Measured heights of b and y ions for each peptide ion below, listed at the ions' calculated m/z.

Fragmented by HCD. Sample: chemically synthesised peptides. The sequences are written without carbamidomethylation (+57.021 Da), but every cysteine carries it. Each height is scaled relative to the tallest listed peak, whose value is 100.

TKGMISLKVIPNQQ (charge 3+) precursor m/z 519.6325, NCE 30
147.076;100 y1
536.333;86 b10^2+
479.791;28 b9^2+
486.231;27 y4
230.150;22 b2
531.296;19 b5
641.881;18 b12^2+
731.412;17 b7
705.911;15 b13^2+
1071.659;15 b10
418.212;11 b4
584.860;11 b11^2+
958.575;11 b9
275.135;9 y2
618.328;9 b6
859.507;9 b8
389.178;5 y3
430.257;4 b8^2+
287.171;3 b3
698.383;3 y6
826.478;3 y7

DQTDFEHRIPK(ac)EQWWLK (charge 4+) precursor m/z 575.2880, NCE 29
685.686;100 y15^3+
652.004;28 y14^3+
613.662;24 y13^3+
147.113;23 y1
781.933;23 y11^2+
632.355;18 y4
244.093;16 b2
260.197;14 y2
846.454;13 y12^2+
446.276;11 y3
578.811;10 y8^2+
713.404;10 y10^2+
919.989;10 y13^2+
760.414;8 y5
833.895;7 b13^2+
889.457;7 y6
521.625;5 y11^3+
769.865;3 b12^2+
1156.615;3 y8
564.639;2 y12^3+

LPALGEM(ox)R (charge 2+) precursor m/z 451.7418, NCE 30
395.200;100 y7^2+
692.340;45 y6
621.302;36 y5
508.218;30 y4
282.181;17 b3
789.392;16 y7
211.144;13 b2
322.154;7 y2
175.119;2 y1
311.155;2 y5^2+

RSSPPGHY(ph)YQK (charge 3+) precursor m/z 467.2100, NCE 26
627.259;100 b10^2+
481.698;93 b8^2+
563.229;86 b9^2+
409.665;83 y5^2+
582.299;81 b6
681.264;69 y4
331.172;61 b3
360.183;55 b7^2+
875.345;34 y6
147.113;32 y1
535.229;19 y8^2+
972.398;18 y7
214.616;16 b4^2+
818.323;14 y5
438.235;12 y3
719.358;11 b7
428.225;7 b4
486.702;7 y7^2+
263.143;5 b5^2+
244.140;4 b2
275.171;4 y2
578.745;4 y9^2+
622.261;4 y10^2+
1069.450;2 y8
525.278;1 b5
1125.451;1 b9

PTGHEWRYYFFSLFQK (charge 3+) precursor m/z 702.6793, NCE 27
954.465;100 y14^2+
147.113;55 y1
1004.989;54 y15^2+
786.357;53 b12^2+
842.899;43 b13^2+
857.425;42 y12^2+
792.904;31 y11^2+
916.433;30 b14^2+
199.108;28 b2
422.240;24 y3
742.841;23 b11^2+
769.424;22 y6
925.954;21 y13^2+
595.773;20 b9^2+
522.231;18 b5
980.462;15 b15^2+
275.171;14 y2
669.307;13 b10^2+
622.356;11 y5
864.411;10 b7
393.188;9 b4
535.324;8 y4
138.089;3 y2^2+

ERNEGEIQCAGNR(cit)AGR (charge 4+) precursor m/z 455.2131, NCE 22
495.730;100 y9^2+
431.701;64 y8^2+
715.301;47 b6
552.272;41 y10^2+
368.517;19 y10^3+
351.686;11 y7^2+
330.823;8 y9^3+
358.154;7 b6^2+
586.258;7 b5
828.385;7 b7
616.794;6 y11^2+
316.167;5 y6^2+
414.696;4 b7^2+
478.725;3 b8^2+
529.237;3 b4
645.304;3 y12^2+
288.136;2 y8^3+
293.633;2 b5^2+
400.194;1 b3

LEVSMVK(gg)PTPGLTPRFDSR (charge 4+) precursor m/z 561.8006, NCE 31
672.357;100 y12^2+
573.307;44 y10^2+
262.151;30 y2
243.134;26 b2
562.309;25 y14^3+
793.426;14 y13^2+
529.286;11 y13^3+
382.540;7 y10^3+
560.275;7 b5
659.343;7 b6
342.202;6 b3
623.831;6 y11^2+
842.960;5 y14^2+
429.234;3 b4
524.780;3 y9^2+
635.000;3 y16^3+
668.023;3 y17^3+
711.037;3 y18^3+
175.119;2 y1
605.989;2 y15^3+
777.400;2 y6
951.996;2 y16^2+
448.574;1 y12^3+
550.294;1 b9^2+

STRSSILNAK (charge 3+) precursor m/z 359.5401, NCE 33
519.252;100 b5
147.113;97 y1
445.277;71 y4
218.150;67 y2
332.193;57 y3
632.336;29 b6
432.220;21 b4
345.188;19 b3
558.361;9 y5
495.291;8 y9^2+
189.087;4 b2
444.767;4 y8^2+
745.420;3 b7

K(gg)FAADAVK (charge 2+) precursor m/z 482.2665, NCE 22
574.320;100 y6
817.420;38 b7
390.214;35 b2
147.113;30 y1
317.218;25 y3
647.315;25 b5
721.388;24 y7
503.282;22 y5
461.251;18 b3
718.352;16 b6
432.245;8 y4
246.181;7 y2
532.288;6 b4

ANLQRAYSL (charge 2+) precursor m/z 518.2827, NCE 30
219.134;100 y2
186.087;81 b2
850.478;74 y7
817.432;70 b7
737.394;67 y6
132.102;43 y1
654.368;42 b6
609.336;41 y5
904.464;25 b8
299.171;19 b3
583.331;18 b5
425.743;11 y7^2+
382.197;7 y3
964.521;7 y8
327.688;6 b6^2+
482.764;6 y8^2+
452.735;4 b8^2+

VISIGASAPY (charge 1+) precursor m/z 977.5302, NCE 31
279.134;100 y2
300.192;31 b3
213.160;17 b2
350.171;11 y3
470.297;7 b5
541.334;6 b6
413.276;4 b4
628.366;4 b7
699.404;4 b8
182.081;1 y1

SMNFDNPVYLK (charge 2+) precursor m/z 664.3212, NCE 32
1109.563;100 y9
848.451;94 y7
619.381;84 y5
423.260;75 y3
219.080;74 b2
995.520;66 y8
733.424;53 y6
147.113;49 y1
333.123;41 b3
260.197;40 y2
480.191;9 b4
522.329;6 y4
498.263;3 y8^2+
595.218;3 b5
709.261;2 b6
1181.530;2 b10